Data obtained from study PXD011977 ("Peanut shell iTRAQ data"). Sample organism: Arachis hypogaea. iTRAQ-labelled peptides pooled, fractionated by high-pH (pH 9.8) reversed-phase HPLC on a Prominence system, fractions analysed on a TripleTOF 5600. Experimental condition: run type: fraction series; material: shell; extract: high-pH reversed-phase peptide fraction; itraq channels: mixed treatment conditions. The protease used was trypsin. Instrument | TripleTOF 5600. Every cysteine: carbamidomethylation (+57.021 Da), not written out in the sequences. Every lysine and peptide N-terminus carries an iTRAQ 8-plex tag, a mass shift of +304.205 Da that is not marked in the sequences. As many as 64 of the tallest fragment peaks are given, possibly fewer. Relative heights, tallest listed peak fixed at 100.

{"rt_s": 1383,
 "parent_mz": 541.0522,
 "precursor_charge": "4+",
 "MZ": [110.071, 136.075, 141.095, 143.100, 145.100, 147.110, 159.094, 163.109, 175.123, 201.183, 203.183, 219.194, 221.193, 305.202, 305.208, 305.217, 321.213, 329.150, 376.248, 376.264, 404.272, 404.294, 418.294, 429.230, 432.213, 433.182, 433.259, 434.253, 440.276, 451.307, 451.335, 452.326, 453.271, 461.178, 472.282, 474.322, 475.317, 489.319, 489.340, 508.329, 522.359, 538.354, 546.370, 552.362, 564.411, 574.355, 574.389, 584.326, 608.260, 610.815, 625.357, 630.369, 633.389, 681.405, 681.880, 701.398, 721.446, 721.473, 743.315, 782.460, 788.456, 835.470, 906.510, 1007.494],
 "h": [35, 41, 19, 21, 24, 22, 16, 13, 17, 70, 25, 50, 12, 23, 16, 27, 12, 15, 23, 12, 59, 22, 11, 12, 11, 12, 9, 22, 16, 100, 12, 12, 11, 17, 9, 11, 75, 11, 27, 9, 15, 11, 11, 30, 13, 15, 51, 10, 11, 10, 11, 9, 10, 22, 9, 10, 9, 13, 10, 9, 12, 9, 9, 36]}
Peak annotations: 552.362 -> y2+ +TK; 681.405 -> y3+ +E; 782.460 -> y4+ +T; 475.317 -> b2+ +VA; 574.389 -> b3+ +V; 721.446 -> b4+ +F; 835.470 -> y5-H2O+
Peptide call: VAVFAGGVDTSATETK, strong, 90%
Modified residues: only the fixed ones; Elemental formula: C81[13C]14H157N23[15N]2O31; Monoisotopic mass: 2160.1888 Da; Explained intensity: 16%; Cleavages seen: 6 of 15; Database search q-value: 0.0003; Source protein: CCT-theta (Ahy_A10g046958, A0A445B155); Protein positions: 243-258; Neutral mass: 2160.180 Da